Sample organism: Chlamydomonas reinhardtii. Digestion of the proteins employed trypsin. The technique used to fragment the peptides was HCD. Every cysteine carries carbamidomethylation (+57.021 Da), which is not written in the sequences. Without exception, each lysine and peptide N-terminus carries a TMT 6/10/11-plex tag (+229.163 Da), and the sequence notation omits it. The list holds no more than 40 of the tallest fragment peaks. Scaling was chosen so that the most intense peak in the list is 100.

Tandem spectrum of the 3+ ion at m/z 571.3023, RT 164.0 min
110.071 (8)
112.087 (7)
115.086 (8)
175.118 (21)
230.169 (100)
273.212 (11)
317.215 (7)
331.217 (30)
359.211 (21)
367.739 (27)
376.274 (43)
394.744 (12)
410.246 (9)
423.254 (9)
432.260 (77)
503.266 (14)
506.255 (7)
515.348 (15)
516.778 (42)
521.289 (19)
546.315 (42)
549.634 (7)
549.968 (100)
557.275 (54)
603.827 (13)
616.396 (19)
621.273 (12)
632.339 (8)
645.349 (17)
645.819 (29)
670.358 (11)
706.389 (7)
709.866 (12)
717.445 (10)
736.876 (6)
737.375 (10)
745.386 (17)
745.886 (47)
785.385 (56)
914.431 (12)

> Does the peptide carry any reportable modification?
Yes. Reportable: oxidation on M2.

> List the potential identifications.
EM[Oxidation]DLDETTRK [99%]

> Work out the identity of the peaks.
m/z 112.087: immonium R-NH3
m/z 230.169: tag ion
m/z 317.215: y3 2+
m/z 331.217: a1
m/z 359.211: b1
m/z 367.739: y4 2+
m/z 376.274: y1
m/z 423.254: y5-H2O 2+
m/z 432.260: y5 2+
m/z 515.348: y2-NH3
m/z 546.315: y7 2+
m/z 549.968: precursor-CH4SO 3+
m/z 557.275: b3-CH4SO
m/z 603.827: y8 2+
m/z 616.396: y3-NH3
m/z 621.273: b3
m/z 670.358: b4-CH4SO
m/z 717.445: y4-NH3
m/z 785.385: b5-CH4SO
m/z 914.431: b6-CH4SO

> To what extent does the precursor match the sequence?
With a calculated m/z of 571.3027, the error comes to -0.8 ppm.

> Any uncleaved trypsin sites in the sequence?
The count is 1, after R9.